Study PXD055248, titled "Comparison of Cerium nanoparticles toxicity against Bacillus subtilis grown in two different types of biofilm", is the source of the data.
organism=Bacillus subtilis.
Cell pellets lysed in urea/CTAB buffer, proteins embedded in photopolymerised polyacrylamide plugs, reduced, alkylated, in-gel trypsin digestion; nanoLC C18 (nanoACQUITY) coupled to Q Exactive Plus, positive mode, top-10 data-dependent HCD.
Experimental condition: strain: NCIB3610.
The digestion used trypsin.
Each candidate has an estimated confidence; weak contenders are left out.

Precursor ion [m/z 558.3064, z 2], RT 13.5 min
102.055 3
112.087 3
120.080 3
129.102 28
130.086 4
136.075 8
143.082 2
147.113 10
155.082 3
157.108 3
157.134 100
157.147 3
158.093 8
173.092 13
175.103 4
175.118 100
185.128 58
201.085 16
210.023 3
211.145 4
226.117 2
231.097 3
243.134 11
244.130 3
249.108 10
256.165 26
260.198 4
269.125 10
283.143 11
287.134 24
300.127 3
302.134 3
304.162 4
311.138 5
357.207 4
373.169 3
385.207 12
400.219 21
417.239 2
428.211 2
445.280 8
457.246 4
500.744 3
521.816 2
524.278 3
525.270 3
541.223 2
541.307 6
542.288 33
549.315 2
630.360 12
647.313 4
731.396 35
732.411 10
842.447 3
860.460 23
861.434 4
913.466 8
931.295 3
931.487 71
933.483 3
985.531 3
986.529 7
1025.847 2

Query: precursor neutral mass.
1114.598 Da, calculated as (m/z − 1.00728) × 2.

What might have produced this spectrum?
{"AIAETANGQIK": "99%"}

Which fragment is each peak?
ion	m/z
imm(E)	102.055
y1-H2O	129.102
y1-NH3	130.086
y1	147.113
int. TA-H2O	155.082
a2	157.134
int. TA	173.092
b2	185.128
int. ET	231.097
b3	256.165
y2	260.198
int. TAN-H2O	269.125
int. TAN	287.134
int. AET	302.134
y7-H2O 2+	357.207
b4	385.207
y4	445.280
y9-H2O 2+	457.246
y5-NH3	542.288
y6	630.360
y7	731.396
y8-H2O	842.447
y8	860.460
y9-H2O	913.466
y9	931.487

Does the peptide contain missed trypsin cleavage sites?
None.

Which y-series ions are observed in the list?
y1, y2, y4, y6, y7, y8 and y9.

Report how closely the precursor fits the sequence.
With a calculated m/z of 558.3064, the error comes to 0.0 ppm.

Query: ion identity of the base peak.
That's a2 at m/z 157.134, in other words the first 2 residues (AI), charge 1+, minus CO.